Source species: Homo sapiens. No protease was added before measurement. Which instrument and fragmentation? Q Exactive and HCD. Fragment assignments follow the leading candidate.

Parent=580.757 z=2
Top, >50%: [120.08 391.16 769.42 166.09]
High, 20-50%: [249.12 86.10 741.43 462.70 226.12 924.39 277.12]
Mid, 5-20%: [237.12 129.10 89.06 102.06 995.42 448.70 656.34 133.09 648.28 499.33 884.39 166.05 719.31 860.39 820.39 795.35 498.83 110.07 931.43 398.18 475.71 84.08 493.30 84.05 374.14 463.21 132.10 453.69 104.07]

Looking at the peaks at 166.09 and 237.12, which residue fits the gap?
The gap amounts to 71.03; the matching residue is alanine (A) at residue mass 71.04.

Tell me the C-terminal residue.
F (phenylalanine).

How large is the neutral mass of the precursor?
Applying (m/z − 1.00728) × 2 yields 1159.499 Da.

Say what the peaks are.
imm. E-H2O = 84.05; imm. E = 102.06; imm. F = 120.08; y1 = 166.09; y2 = 237.12; a2 = 249.12; b2 = 277.12; b6 2+ = 398.18; b7-H2O 2+ = 453.69; b7 2+ = 462.70; b6 = 795.35; y7-CH4SO = 820.39; b7-CH4SO = 860.39; y7 = 884.39; b7 = 924.39; b8-CH4SO = 931.43; b8 = 995.42

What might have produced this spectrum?
FETRM[Oxidation]NEAF
Estimated probability: 99%